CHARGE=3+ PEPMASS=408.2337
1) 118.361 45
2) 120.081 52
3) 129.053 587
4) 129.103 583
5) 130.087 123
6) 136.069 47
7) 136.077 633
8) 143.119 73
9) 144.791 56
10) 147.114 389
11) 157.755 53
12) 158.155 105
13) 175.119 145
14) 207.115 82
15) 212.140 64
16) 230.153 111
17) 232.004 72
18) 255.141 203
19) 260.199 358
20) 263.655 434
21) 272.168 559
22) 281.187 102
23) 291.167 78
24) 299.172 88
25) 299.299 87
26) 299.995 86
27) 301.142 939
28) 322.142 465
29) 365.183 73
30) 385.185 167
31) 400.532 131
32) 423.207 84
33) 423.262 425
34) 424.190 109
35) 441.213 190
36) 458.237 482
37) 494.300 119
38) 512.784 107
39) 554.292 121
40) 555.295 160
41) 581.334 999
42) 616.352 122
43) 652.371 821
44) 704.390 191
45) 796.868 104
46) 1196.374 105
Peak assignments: [(147.11, "y1 +K"), (260.20, "y2 +L"), (423.26, "y3 +Y"), (494.30, "y4 +A"), (581.33, "y5 +S"), (291.17, "y5^2"), (652.37, "y6 +A"), (230.15, "b2 +TK"), (458.24, "b4 +NN"), (129.10, "y1-H2O"), (130.09, "y1-NH3"), (212.14, "b2-H2O"), (441.21, "b4-NH3"), (554.29, "b5-NH3"), (299.17, "internal NLA"), (322.14, "internal SAY"), (136.08, "immonium Y")]
Proposed sequence: TKNNLASAYLK (firm, 99%)
Theoretical neutral mass: 1221.6717 Da
Share of listed intensity explained: 54%
Bonds covered: 8 of 10
Source protein: Kinesin light chain 3 (KLC3, Q6P597)
Position in protein: 377-387
Neutral mass: 1221.679 Da

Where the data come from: Species: Homo sapiens. The proteins had been digested by trypsin. Fragmentation: HCD.